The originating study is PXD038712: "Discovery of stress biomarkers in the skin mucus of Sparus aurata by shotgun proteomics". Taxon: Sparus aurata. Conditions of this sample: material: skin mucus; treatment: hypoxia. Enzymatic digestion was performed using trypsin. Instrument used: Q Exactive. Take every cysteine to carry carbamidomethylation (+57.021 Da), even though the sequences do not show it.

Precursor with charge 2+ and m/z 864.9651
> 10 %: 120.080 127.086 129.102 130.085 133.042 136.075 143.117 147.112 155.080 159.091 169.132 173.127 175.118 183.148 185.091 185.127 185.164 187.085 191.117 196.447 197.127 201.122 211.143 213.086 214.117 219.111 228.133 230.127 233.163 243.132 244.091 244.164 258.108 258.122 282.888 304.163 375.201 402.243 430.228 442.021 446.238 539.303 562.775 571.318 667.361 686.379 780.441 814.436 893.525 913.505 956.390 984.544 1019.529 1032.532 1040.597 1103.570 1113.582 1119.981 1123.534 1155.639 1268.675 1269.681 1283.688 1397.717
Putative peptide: FALENNFLLQHNIR [0.99]
Error: +2.8 ppm
Protein: Signal transducer and activator of transcription (STAT1, A0A671XHP9)
Location: 71-84
Taxon: Sparus aurata
Measured neutral mass: 1727.916 Da
Peak annotations:
- 175.118: y1
- 402.243: y3
- 539.303: y4
- 667.361: y5
- 780.441: y6
- 893.525: y7
- 1040.597: y8
- 1268.675: y10
- 1397.717: y11
- 219.111: b2
- 191.117: a2
- 375.201: internal NFL
- 120.080: imm F
- 1269.681: y10 iso1